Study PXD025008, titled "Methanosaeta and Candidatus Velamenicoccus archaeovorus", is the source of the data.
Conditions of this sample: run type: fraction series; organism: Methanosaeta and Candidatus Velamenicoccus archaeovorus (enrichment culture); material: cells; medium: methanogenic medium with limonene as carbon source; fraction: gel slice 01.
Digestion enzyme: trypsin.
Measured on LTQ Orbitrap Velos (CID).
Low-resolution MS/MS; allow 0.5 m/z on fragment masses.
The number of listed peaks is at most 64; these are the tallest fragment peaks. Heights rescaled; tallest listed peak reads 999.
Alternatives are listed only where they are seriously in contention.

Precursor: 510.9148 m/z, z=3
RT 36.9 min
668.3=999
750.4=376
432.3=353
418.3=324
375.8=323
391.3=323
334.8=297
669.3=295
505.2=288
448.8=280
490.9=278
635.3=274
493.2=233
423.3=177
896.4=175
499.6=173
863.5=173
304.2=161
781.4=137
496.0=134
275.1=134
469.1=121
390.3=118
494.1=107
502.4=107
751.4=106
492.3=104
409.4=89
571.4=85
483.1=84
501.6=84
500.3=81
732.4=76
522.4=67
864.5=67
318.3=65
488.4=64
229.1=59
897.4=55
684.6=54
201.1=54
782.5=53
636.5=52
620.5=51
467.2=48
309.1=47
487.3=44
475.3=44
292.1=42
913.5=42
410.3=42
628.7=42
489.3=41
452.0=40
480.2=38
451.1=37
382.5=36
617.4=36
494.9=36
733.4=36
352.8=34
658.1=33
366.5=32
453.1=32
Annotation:
275.1 y_3
292.1 b_2
318.3 b_5 2+
334.8 y_6 2+
375.8 b_6 2+
390.3 y_4
391.3 y_7 2+
423.3 b_7-H2O 2+
432.3 b_7 2+
448.8 y_8 2+
487.3 y_5-H2O
571.4 b_9 2+
617.4 b_5-H2O
628.7 b_10 2+
635.3 b_5
636.5 b_5 isotope
668.3 y_6
669.3 y_6 isotope
732.4 b_6-H2O
750.4 b_6
751.4 b_6 isotope
781.4 y_7
782.5 y_7 isotope
863.5 b_7
864.5 b_7 isotope
896.4 y_8
897.4 y_8 isotope
Best hit: YKETIDLYDDAGK, firm, 99%
Calculated mass: 1529.7250 Da; Share of listed intensity explained: 61%; Cleavages seen: 6 of 12; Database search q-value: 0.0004